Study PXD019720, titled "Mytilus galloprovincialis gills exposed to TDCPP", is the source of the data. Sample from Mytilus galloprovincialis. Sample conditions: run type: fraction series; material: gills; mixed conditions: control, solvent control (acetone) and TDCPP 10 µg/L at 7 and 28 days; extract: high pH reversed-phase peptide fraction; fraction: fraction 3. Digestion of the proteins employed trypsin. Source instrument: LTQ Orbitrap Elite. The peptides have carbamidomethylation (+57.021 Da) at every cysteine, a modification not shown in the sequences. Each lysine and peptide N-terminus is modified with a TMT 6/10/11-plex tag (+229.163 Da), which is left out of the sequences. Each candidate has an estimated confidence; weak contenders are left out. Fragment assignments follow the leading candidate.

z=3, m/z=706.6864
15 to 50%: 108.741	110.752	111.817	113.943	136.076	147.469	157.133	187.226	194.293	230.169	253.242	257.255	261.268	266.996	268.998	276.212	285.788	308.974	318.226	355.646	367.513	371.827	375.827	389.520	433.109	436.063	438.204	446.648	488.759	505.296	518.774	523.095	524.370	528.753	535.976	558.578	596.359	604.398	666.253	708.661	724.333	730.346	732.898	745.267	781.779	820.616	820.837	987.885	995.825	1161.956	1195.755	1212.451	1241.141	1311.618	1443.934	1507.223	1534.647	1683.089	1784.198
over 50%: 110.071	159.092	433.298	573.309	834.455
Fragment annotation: [(136.076, "Y immonium"), (159.092, "W immonium"), (230.169, "cleaved tag"), (433.298, "y2"), (505.296, "b2"), (596.359, "y3"), (834.455, "b5")]
Candidates, best first: {"FQITDWEEEDYGK": 0.90}
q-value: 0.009
Taxon: Mytilus galloprovincialis
Measured neutral mass: 2117.037 Da